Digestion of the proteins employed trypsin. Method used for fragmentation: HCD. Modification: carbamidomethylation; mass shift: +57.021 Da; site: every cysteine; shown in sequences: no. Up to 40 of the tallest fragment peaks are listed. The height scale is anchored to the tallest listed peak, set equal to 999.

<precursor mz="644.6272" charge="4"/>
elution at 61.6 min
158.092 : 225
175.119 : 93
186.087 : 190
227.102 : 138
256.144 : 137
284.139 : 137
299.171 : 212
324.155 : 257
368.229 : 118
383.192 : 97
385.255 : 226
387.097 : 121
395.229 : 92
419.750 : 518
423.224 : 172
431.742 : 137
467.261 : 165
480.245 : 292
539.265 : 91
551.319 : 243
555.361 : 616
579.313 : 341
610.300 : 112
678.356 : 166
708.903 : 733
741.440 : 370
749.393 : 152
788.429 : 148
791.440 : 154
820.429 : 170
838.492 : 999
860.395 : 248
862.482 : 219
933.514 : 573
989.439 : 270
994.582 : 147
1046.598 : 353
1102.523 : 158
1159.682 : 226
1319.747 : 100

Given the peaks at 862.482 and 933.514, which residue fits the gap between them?
The two peaks differ by 71.032; this matches alanine (A), residue mass 71.037.

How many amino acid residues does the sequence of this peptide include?
Length: 25 residues.

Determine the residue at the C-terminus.
R = arginine.

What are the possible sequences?
LPHSTAALAALLPPEVGVPWGLPLR (confidence 99%)

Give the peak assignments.
m/z 175.119: y1
m/z 385.255: y3
m/z 555.361: y5
m/z 741.440: y6
m/z 838.492: y7
m/z 419.750: y7++
m/z 994.582: y9
m/z 1319.747: y12
m/z 708.903: y13++
m/z 678.356: b7
m/z 791.440: b8
m/z 862.482: b9
m/z 431.742: b9++
m/z 933.514: b10
m/z 467.261: b10++
m/z 1046.598: b11
m/z 1159.682: b12
m/z 158.092: y1-NH3
m/z 368.229: y3-NH3
m/z 227.102: int. PE
m/z 256.144: int. PW-CO
m/z 284.139: int. PW
m/z 324.155: int. PPE
m/z 383.192: int. PEVG
m/z 423.224: int. PPEV
m/z 480.245: int. PPEVG
m/z 579.313: int. PPEVGV

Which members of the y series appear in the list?
y1, y3, y5, y6, y7, y9, y12 and y13.

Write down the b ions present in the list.
b7, b8, b9, b10, b11 and b12.

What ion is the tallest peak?
What appears at m/z 838.492 is y7, namely the last 7 residues (PWGLPLR), charge 1+.

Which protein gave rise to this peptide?
Peroxisomal leader peptide-processing protease (TYSND1, Q2T9J0), residues 313 to 337.